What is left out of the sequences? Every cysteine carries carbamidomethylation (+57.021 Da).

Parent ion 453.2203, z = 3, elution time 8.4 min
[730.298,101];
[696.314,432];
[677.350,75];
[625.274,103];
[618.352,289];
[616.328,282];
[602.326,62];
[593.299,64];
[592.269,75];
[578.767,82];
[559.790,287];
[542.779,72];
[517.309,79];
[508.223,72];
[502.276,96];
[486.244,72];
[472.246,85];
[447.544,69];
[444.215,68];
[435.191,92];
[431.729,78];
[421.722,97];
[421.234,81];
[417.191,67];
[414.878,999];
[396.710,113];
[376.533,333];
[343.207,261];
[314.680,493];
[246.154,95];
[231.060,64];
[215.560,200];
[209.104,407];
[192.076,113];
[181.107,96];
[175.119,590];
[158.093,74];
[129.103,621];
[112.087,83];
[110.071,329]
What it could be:
#1 DDREVDREPAR	0.99
Formula: C53H88N20O22; Theoretical neutral mass: 1356.6382 Da; Precursor mass error: +0.6 ppm; Matched intensity: 47%; Protein: (2,3-dihydroxybenzoyl)adenylate synthase (2, 3-dihydroxybenzoate-AMP ligase Dihydroxybenzoic acid-activating enzyme) (FRAAL4648, Q0RGU6); Residues: 563-573; Organism: Frankia alni; Stretches of unproven order: V5-D6
Labelled peaks:
  414.878 y10³⁺
  175.119 y1
  314.680 y5²⁺
  376.533 y9³⁺
  343.207 y3
  730.298 b6
  421.722 y7²⁺
  246.154 y2
  435.191 b7-NH3²⁺
  472.246 y4
  112.087 imm(R-NH3)
  592.269 b10²⁺
  158.093 y1-NH3
  508.223 b8²⁺
  486.244 y8²⁺
  447.544 parent-NH3³⁺
  231.060 b2

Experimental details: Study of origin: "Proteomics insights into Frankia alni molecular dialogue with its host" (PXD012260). Sample: Frankia alni ACN14a. Proteins were cut into peptides with trypsin. MS instrument: Q Exactive.